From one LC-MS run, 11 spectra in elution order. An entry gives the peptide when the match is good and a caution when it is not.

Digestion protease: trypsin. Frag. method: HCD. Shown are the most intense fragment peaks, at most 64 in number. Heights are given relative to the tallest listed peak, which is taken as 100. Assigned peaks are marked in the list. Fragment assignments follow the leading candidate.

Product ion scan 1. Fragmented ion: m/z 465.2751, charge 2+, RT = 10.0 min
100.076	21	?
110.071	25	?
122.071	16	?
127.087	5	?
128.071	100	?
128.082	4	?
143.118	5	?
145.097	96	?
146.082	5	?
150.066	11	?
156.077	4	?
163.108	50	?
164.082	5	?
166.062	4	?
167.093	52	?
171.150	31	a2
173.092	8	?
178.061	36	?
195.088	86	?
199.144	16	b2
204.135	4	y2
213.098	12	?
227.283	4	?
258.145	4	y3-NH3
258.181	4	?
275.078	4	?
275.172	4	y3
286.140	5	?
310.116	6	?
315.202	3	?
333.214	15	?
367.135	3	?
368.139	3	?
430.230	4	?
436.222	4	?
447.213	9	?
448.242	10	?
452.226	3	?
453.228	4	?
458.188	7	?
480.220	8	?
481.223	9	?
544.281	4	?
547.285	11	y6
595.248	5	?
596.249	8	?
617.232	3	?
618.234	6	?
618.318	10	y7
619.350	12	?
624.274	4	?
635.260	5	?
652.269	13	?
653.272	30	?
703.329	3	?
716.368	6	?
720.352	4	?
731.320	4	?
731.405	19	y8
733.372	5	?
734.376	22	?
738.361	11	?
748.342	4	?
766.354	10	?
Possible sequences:
#1 VVLATGNAGK (probable, 90%)
Error: +1.6 ppm
Bond coverage: 5 of 9
Observed mass: 928.536 Da

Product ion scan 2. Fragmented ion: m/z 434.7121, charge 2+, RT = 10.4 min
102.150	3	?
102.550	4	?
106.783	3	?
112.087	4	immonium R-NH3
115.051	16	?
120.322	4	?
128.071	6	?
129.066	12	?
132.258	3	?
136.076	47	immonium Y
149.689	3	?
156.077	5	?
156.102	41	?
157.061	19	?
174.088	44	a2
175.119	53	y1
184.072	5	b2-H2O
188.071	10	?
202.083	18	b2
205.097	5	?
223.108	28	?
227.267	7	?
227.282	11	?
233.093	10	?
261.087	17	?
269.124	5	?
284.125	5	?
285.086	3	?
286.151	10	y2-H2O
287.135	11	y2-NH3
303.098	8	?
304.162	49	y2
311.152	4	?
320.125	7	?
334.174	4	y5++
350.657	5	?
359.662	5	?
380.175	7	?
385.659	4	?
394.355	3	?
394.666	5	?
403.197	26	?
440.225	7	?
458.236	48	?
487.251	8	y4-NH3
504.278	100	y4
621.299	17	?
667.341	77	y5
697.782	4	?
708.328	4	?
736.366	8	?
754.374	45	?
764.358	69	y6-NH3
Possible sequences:
#1 SNYLSER (likely, 80%)
Observed mass: 867.410 Da

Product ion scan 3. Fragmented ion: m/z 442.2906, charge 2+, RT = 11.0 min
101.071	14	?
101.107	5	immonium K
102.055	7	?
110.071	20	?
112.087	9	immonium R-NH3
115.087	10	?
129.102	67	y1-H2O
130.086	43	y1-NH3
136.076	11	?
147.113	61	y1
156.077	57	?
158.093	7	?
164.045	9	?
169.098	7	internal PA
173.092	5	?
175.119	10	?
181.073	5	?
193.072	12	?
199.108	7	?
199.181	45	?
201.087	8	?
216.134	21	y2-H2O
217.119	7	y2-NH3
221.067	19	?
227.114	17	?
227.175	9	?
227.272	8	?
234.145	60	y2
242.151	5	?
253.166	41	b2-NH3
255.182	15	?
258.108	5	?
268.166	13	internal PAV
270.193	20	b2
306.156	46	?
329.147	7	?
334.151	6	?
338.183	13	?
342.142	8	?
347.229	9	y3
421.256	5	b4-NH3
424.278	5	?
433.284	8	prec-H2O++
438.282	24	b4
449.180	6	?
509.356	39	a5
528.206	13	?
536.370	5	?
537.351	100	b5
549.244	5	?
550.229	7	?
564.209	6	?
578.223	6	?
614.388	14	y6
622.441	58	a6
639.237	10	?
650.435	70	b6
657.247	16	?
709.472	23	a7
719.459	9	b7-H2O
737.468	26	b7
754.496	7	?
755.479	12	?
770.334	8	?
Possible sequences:
#1 LRPAVLSK (confident, 98%)
Error: +1.8 ppm
Bond coverage: 5 of 7
Observed mass: 882.567 Da

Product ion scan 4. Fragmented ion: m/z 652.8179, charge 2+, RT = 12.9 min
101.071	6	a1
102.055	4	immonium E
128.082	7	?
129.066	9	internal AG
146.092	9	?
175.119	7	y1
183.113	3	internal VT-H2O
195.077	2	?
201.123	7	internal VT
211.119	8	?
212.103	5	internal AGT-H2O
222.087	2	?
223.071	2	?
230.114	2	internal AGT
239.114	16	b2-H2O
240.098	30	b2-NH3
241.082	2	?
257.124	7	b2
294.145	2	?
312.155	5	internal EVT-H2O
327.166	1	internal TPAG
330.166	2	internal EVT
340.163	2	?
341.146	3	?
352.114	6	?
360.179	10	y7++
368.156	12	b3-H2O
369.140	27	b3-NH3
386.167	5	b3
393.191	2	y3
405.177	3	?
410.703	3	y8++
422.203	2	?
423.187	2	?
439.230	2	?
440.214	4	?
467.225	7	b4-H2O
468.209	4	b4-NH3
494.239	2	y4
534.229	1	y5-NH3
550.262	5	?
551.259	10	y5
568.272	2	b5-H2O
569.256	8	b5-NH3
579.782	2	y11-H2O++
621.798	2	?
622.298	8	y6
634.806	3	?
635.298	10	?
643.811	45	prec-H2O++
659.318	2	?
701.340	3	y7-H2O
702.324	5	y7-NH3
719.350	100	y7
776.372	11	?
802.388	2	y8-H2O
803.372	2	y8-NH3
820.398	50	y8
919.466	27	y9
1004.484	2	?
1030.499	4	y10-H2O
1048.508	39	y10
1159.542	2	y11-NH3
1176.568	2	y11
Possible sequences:
#1 QQEVTPAGTSMR (confident, 99%)
Error: +1.7 ppm
Bond coverage: 10 of 11
Observed mass: 1303.621 Da

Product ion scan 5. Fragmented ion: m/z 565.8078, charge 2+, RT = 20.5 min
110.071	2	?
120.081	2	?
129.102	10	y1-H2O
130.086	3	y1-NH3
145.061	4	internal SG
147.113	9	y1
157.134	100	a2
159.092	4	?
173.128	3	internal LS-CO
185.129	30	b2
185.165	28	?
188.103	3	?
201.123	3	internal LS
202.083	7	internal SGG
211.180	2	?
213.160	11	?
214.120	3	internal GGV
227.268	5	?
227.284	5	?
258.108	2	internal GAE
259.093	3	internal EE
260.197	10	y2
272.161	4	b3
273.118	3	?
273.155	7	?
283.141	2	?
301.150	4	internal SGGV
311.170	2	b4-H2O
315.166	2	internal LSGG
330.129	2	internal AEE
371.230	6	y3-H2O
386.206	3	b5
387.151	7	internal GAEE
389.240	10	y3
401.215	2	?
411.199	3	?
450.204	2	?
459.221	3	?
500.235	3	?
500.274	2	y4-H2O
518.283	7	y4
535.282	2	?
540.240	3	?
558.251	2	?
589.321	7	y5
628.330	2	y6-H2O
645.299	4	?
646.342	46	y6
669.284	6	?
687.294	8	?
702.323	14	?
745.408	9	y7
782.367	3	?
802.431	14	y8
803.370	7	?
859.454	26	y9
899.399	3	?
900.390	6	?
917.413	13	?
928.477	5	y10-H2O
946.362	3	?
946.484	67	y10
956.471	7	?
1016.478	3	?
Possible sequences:
#1 ALSGGVGAEELK (confident, 99%)
Error: +2.8 ppm
Bond coverage: 10 of 11
Observed mass: 1129.601 Da

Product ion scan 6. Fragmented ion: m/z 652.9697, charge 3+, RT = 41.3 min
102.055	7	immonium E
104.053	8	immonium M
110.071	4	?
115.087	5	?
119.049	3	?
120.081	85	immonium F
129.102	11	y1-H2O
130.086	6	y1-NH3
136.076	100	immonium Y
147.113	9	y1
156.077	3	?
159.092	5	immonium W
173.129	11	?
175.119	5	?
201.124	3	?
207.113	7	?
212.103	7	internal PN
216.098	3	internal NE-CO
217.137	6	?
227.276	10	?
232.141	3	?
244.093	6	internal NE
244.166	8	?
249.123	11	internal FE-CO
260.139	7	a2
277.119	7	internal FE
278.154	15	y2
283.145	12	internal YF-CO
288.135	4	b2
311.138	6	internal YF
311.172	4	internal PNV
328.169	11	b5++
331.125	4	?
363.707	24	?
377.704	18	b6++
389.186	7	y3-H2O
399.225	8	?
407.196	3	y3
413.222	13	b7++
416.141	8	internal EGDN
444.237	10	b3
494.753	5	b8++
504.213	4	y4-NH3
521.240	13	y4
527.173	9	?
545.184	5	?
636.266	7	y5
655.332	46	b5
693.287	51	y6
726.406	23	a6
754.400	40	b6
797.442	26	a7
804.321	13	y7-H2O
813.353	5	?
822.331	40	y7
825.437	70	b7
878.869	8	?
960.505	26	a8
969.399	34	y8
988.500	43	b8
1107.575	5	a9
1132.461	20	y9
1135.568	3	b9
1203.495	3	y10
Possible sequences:
#1 TWRPNVAYFEGDNEMK (confident, 99%)
Error: +1.9 ppm
Bond coverage: 13 of 15
Observed mass: 1955.887 Da

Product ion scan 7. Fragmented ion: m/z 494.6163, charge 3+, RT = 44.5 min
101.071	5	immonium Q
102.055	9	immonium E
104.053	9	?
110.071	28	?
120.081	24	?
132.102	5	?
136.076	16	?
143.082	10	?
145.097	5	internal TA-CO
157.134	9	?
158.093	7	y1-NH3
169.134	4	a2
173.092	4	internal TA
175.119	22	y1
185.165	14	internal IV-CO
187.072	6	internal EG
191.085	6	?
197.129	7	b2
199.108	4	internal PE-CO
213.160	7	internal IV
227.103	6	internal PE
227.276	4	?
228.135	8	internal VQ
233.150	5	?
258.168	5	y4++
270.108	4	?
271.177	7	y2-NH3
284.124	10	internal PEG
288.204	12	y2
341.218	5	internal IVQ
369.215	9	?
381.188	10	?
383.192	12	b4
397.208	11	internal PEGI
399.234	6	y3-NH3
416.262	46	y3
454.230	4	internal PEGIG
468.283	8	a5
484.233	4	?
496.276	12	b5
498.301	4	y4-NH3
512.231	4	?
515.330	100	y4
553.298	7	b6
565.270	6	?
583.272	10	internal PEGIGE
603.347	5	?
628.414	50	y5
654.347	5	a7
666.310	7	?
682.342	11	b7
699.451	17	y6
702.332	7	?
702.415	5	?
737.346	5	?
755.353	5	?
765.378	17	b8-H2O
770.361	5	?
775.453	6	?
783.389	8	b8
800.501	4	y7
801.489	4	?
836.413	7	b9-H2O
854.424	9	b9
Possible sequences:
#1 VPEGIGETAIVQIR (confident, 98%)
Error: +1.4 ppm
Bond coverage: 11 of 13
Observed mass: 1480.827 Da

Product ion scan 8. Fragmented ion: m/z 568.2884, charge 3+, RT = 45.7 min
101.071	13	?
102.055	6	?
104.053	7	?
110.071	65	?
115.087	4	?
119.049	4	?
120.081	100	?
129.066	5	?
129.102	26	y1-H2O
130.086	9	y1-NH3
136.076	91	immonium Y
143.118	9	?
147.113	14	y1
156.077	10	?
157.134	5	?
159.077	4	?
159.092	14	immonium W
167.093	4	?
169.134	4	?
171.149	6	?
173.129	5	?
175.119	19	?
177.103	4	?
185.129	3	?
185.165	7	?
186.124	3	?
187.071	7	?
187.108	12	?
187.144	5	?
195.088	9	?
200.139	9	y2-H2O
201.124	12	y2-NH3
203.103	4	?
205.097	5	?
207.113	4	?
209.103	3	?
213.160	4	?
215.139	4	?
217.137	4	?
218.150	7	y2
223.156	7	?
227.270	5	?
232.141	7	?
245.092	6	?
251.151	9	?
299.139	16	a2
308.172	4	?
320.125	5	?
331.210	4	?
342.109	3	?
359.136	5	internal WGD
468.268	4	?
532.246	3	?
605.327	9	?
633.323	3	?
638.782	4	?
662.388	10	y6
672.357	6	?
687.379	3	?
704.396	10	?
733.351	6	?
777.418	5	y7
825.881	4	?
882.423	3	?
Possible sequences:
#1 YYWGDIKDPAYLAK (probable, 90%)
Error: +1.8 ppm
Bond coverage: 4 of 13
Observed mass: 1701.843 Da

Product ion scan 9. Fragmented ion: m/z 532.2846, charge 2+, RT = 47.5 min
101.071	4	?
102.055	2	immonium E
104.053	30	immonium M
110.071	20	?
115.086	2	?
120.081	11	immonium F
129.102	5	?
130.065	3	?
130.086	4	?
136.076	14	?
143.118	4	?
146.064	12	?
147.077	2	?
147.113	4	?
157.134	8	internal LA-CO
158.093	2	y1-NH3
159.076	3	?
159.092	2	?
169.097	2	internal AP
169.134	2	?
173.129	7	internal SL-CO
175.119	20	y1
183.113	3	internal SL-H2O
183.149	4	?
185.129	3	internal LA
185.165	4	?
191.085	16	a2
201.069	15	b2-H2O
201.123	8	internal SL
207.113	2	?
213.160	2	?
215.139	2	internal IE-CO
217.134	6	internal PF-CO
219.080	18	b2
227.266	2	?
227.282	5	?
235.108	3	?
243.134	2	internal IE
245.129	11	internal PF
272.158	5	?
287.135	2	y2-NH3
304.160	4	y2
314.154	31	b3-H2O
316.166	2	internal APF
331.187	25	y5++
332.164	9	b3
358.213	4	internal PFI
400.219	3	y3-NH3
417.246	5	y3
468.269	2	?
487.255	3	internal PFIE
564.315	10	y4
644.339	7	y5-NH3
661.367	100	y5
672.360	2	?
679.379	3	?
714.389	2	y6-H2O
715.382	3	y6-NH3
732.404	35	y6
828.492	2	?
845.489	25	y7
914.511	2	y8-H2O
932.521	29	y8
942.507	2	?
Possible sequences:
#1 MSLAPFIER (confident, 99%)
Error: +1.4 ppm
Bond coverage: 8 of 8
Observed mass: 1062.555 Da

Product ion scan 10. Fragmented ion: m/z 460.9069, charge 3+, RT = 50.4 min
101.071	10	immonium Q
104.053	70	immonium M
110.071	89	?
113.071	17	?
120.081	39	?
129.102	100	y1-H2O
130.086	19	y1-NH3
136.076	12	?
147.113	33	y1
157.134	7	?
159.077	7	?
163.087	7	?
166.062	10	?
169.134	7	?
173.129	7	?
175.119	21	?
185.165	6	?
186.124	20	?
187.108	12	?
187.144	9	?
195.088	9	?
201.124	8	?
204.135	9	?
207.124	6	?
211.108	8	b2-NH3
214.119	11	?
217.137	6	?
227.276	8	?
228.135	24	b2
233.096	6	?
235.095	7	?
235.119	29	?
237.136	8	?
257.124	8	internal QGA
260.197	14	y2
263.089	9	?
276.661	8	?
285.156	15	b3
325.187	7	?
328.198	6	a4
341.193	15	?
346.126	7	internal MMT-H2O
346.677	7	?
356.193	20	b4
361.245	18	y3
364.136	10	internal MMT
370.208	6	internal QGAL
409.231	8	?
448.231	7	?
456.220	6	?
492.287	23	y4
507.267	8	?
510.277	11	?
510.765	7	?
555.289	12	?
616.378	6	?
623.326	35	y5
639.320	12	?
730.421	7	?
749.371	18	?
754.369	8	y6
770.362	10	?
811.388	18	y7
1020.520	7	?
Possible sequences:
#1 VQGALTGMMMTLK (confident, 99%)
Error: +1.0 ppm
Bond coverage: 10 of 12
Observed mass: 1379.699 Da

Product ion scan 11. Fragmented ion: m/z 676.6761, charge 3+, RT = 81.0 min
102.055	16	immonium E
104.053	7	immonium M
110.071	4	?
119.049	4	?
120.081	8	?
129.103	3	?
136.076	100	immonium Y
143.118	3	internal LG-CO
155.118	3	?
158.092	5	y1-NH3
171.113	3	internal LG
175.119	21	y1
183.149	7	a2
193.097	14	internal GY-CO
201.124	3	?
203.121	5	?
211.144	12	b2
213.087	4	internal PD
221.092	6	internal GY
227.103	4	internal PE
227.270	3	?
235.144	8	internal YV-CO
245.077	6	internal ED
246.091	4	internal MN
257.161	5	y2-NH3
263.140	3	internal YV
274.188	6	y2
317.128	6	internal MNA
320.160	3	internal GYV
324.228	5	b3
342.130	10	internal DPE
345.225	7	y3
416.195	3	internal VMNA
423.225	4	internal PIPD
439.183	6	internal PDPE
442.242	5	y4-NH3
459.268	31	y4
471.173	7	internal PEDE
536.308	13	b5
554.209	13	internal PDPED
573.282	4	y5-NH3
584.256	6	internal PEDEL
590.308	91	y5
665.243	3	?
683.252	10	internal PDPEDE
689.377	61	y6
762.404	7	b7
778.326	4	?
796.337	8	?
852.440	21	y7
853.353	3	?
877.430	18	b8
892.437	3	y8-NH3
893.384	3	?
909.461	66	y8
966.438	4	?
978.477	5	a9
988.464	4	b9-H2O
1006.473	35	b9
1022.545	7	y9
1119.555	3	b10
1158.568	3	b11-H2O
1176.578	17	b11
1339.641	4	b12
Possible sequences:
#1 LPIPDPEDELGYVMNAVR (confident, 99%)
Error: +1.5 ppm
Bond coverage: 14 of 17
Observed mass: 2027.006 Da